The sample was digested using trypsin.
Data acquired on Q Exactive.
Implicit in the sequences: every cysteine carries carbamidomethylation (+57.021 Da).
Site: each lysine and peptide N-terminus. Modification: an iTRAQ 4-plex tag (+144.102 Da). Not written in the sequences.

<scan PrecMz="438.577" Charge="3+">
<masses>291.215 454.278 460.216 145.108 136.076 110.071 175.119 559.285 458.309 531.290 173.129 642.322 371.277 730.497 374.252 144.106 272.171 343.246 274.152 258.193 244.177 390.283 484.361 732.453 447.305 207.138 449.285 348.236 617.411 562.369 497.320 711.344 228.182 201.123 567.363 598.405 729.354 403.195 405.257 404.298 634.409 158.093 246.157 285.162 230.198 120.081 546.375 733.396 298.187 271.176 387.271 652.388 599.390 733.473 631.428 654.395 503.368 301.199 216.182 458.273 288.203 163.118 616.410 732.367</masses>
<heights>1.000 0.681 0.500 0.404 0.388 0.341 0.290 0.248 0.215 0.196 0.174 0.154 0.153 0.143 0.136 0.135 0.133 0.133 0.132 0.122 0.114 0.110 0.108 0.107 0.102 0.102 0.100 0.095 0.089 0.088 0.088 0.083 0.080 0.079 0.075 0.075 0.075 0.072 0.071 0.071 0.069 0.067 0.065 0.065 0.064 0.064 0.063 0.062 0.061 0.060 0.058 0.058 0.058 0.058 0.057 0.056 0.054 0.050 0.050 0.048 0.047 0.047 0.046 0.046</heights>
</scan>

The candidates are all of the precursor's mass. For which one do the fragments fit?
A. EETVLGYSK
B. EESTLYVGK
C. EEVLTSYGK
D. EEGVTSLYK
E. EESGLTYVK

Pick D, EEGVTSLYK. Ion types: b and y; matched: 3 for A, 5 for B, 4 for C, 8 for D and 5 for E.

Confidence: 0.99
Annotation: 136.08 Y immonium; 145.11 cleaved tag; 246.16 a_1; 274.15 b_1; 291.22 y_1; 403.20 b_2; 454.28 y_2; 460.22 b_3; 531.29 a_4; 559.29 b_4; 567.36 y_3; 642.32 b_5-H2O; 654.40 y_4; 729.35 b_6-H2O